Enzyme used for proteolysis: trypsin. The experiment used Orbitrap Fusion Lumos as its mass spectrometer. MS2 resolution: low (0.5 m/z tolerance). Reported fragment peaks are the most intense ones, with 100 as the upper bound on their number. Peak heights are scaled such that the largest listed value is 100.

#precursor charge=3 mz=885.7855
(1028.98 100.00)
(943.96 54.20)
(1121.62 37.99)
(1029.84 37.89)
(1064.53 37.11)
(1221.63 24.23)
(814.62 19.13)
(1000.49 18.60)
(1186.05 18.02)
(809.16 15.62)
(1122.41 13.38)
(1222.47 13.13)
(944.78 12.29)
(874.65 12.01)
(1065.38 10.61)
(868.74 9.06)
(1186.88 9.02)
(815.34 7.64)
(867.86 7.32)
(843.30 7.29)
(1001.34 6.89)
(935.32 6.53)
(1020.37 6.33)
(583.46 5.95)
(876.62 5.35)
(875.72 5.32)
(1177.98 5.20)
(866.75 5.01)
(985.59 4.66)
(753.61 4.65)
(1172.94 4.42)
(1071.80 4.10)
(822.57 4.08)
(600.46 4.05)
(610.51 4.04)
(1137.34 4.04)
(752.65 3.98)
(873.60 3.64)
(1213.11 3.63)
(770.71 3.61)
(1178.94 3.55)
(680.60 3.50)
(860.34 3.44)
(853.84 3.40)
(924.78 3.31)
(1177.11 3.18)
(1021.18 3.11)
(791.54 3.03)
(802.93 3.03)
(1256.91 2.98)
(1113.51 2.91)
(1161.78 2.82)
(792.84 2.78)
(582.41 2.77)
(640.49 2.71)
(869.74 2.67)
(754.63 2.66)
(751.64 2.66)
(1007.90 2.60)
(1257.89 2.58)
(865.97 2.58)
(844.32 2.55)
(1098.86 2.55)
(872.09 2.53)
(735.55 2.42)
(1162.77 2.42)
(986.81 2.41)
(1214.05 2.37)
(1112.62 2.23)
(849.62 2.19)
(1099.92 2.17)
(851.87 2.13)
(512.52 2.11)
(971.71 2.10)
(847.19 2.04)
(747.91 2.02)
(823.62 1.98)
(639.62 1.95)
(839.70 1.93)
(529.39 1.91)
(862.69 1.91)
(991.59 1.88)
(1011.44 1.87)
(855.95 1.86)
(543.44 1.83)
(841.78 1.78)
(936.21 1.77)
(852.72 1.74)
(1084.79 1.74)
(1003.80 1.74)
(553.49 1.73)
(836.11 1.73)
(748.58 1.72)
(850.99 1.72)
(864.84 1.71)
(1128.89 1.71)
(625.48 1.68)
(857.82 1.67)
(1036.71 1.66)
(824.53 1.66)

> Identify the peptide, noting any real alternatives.
TLAENAGLNSTDVISALYAAHAGGNPK (confidence 99%)

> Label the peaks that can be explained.
814.62,y(25)^3
822.57,y(9)
823.62,y(9) isotope
943.96,y(19)^2 or b(19)-H2O^2
985.59,y(10)
1000.49,y(20)^2
1028.98,y(21)^2
1064.53,y(22)^2
1186.05,y(24)^2

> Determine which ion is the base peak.
Assignment for m/z 1028.98: y(21)^2, i.e. the last 21 residues (GLNSTDVISALYAAHAGGNPK), charge 2+.

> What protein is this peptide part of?
CCT-theta (SELMODRAFT_143104, D8R0W3), residues 453 to 479 (other genes whose proteins hold it: 1).

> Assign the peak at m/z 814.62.
Assignment for m/z 814.62: y(25)^3, i.e. the last 25 residues (AENAGLNSTDVISALYAAHAGGNPK), charge 3+.

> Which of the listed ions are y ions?
y9, y10, y20, y21, y22, y24 and y25.